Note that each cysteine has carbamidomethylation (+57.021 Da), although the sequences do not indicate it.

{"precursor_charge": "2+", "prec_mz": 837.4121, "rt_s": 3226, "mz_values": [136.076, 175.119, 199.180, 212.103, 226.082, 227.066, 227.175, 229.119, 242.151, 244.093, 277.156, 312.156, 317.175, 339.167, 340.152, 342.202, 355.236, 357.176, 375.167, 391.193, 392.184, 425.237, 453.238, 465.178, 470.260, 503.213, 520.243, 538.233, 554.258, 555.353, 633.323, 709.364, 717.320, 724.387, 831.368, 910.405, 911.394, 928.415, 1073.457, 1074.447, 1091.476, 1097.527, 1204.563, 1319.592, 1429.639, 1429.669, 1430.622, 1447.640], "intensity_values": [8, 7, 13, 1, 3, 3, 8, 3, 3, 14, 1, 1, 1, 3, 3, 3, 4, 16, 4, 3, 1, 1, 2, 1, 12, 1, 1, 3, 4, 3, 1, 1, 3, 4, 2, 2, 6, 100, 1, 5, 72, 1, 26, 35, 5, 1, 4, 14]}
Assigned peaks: Imm-Y 136.076, y1 175.119, a2 199.180, int PN 212.103, b2 227.175, int DI 229.119, int LQ 242.151, int QD 244.093, int IY 277.156, b3 355.236, int LQD 357.176, int YPN 375.167, y3 391.193, int DIY 392.184, b4-NH3 453.238, b4 470.260, int QDIY 520.243, int YPNY 538.233, y4 554.258, y5 717.320, y6 831.368, y7-H2O 910.405, y7-NH3 911.394, y7 928.415, y8-H2O 1073.457, y8-NH3 1074.447, y8 1091.476, y9 1204.563, y10 1319.592, y11-H2O 1429.639, y11-NH3 1430.622, y11 1447.640
Assignment: LLQDIYPNYYSER
Probability correct: 99%
PTMs: none | Molecular formula: C77H112N18O24 | Theoretical neutral mass: 1672.8097 Da | Bond coverage: 10 of 12 | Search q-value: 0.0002 | Source protein: Adipocyte plasma membrane-associated protein (LOC552536, A0A7M7GAJ0) | Protein positions: 318-330 | Organism: Apis mellifera | Observed mass: 1672.810 Da | Order taken from the database: S11-E12

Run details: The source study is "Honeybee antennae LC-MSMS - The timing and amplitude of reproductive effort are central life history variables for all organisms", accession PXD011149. Sample organism: Apis mellifera. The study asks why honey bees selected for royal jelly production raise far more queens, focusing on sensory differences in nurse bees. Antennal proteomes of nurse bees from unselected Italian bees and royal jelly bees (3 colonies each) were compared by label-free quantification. Peptides were produced with trypsin as the protease. The mass spectrometer was Q Exactive.